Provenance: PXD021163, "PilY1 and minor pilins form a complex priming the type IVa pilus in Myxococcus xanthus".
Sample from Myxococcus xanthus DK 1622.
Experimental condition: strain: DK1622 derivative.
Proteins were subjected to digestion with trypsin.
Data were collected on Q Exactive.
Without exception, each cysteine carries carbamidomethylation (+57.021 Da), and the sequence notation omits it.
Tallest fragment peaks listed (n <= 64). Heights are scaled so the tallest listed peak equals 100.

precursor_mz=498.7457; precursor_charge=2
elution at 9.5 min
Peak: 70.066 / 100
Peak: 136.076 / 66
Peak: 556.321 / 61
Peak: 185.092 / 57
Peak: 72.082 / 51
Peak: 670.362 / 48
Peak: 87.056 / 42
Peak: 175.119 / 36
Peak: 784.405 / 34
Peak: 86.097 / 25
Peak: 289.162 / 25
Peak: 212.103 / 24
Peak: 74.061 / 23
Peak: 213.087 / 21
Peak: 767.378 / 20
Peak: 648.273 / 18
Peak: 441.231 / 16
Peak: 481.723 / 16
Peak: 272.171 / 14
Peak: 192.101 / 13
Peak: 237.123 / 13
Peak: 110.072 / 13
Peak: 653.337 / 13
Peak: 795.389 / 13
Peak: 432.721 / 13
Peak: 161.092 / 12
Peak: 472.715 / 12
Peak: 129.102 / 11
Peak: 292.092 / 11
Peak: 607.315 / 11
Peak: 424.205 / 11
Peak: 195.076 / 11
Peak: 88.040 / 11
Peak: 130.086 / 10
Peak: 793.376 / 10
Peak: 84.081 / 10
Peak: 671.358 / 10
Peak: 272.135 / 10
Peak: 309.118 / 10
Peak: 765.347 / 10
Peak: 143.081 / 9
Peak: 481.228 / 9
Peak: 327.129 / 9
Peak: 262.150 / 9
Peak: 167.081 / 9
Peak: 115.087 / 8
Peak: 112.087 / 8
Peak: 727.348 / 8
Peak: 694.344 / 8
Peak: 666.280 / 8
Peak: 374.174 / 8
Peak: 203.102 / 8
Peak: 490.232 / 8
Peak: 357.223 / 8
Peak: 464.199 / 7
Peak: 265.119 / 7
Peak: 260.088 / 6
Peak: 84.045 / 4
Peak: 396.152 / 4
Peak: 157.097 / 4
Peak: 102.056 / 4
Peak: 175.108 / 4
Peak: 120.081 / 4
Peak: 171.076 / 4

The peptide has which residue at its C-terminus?
Arginine, i.e. R.

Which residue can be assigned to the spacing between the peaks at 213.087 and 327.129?
Gap: 114.042 | Match: asparagine (N) | Residue mass: 114.043

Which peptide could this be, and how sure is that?
DPNNGPLNR (confidence 99%)

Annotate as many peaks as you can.
175.119	y1 +R
289.162	y2 +N
556.321	y5 +GPL
670.362	y6 +N
784.405	y7 +N
441.231	y8++ +P
213.087	b2 +DP
327.129	b3 +N
272.135	y2-NH3
653.337	y6-NH3
767.378	y7-NH3
432.721	y8-NH3++
195.076	b2-H2O
309.118	b3-H2O
88.040	a1
185.092	a2
490.232	prec-NH3++
212.103	int. PN
70.066	Imm-P
86.097	Imm-L/I
87.056	Imm-N
112.087	Imm-R-NH3

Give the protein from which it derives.
Molybdopterin oxidoreductase, iron-sulfur binding subunit (MXAN_6079, Q1CZF9), residues 315 to 323.